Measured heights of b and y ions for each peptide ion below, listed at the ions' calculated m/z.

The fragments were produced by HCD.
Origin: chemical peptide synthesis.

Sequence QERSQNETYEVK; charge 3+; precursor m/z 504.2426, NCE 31
147.1128;94% y1, 246.1812;100% y2
375.2238;17% y3, 487.2203;29% b8 2+
501.2416;49% b4, 538.2871;84% y4
627.3097;23% y10 2+, 629.3002;21% b5
639.3348;100% y5, 691.8309;40% y11 2+
743.3431;11% b6, 768.3774;26% y6
872.3857;13% b7, 882.4203;20% y7
1265.5393;12% b10

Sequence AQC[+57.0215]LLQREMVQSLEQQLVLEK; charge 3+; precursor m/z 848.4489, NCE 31
147.1128;60% y1, 200.1030;100% b2
276.1554;44% y2, 360.1336;60% b3
389.2395;97% y3, 435.7343;14% b7 2+
473.2177;14% b4, 488.3079;65% y4
500.2556;54% b8 2+, 565.7759;19% b9 2+
586.3018;41% b5, 601.3920;43% y5
615.3101;27% b10 2+, 679.3394;10% b11 2+
714.3604;24% b6, 722.8554;12% b12 2+
729.4505;24% y6, 857.5091;41% y7
870.4614;28% b7, 915.4931;20% y15 2+
971.9773;15% b16 2+, 979.5224;21% y16 2+
986.5517;100% y8, 999.5040;48% b8
1028.5193;21% b17 2+, 1036.0645;22% y17 2+
1092.6064;30% y18 2+, 1099.6357;28% y9
1130.5446;62% b9, 1172.6218;45% y19 2+
1186.6677;55% y10, 1229.6129;79% b10
1314.7263;23% y11, 1357.6715;30% b11
1413.7948;12% y12, 1444.7035;10% b12
1557.7876;15% b13

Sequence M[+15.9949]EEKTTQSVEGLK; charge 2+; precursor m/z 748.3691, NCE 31
147.1128;49% y1, 277.0853;34% b2
317.2183;64% y3, 406.1279;39% b3
446.2609;33% y4, 610.3301;43% y11 2+
618.7743;26% b11 2+, 632.3614;43% y6
861.4677;48% y8, 962.5153;100% y9
1090.6102;50% y10, 1219.6528;31% y11

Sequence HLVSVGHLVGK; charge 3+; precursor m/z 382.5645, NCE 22
147.1128;26% y1, 204.1343;25% y2
251.1503;47% b2, 277.1765;28% y5 2+
303.2027;21% y3, 305.6872;24% y6 2+
350.2187;8% b3, 365.7034;100% b7 2+
398.7374;23% y8 2+, 416.2867;39% y4
422.2454;43% b8 2+, 437.2507;23% b4
448.2716;45% y9 2+, 471.7796;21% b9 2+
500.2903;31% b10 2+, 504.8137;21% y10 2+
536.3191;9% b5, 593.3406;41% b6
610.3671;29% y6, 796.4676;17% y8

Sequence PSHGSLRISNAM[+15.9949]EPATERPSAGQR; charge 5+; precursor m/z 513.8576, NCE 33
175.1190;4% y1, 185.0921;2% b2
322.1510;1% b3, 350.5211;2% b10 3+
360.1990;1% y3, 368.1985;1% b7 2+
374.2001;2% b11 3+, 379.1725;1% b4
386.2146;3% y7 2+, 390.5389;16% y11 3+
423.2119;1% b12 3+, 431.2361;1% y4
450.7359;4% y8 2+, 466.2261;1% b13 3+
468.2565;3% b9 2+, 501.2598;26% y9 2+
518.2681;1% y5, 525.2780;28% b10 2+
536.7783;28% y10 2+, 560.7965;48% b11 2+
585.3047;100% y11 2+, 615.3209;7% y6
634.3142;13% b12 2+, 649.8260;11% y12 2+
698.8355;6% b13 2+, 723.3437;1% y13 2+
771.4220;1% y7, 1049.5487;1% b10
1050.5344;1% y19 2+

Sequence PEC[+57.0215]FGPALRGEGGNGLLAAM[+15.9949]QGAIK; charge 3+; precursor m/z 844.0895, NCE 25
147.1128;15% y1, 227.1026;70% b2
260.1969;11% y2, 331.2340;4% y3
387.1333;68% b3, 388.2554;7% y4
403.2155;5% y8 2+, 459.7575;9% y9 2+
514.7527;7% b9 2+, 516.3140;8% y5
534.2017;24% b4, 591.2231;15% b5
607.7848;13% b11 2+, 663.3494;13% y6
664.8062;6% b13 2+, 721.8277;17% b14 2+
734.3865;40% y7, 750.3384;31% b15 2+
805.4236;62% y8, 806.8805;64% b16 2+
829.9358;11% y17 2+, 863.4225;41% b17 2+
886.4778;12% y18 2+, 898.9410;21% b18 2+
918.5077;59% y9, 934.4596;14% b19 2+
970.5228;69% y20 2+, 999.0334;100% y21 2+
1007.9773;8% b20 2+, 1072.5676;52% y22 2+
1088.6133;8% y11, 1136.0359;7% b23 2+
1152.5830;93% y23 2+, 1192.5779;5% b24 2+
1217.1042;21% y24 2+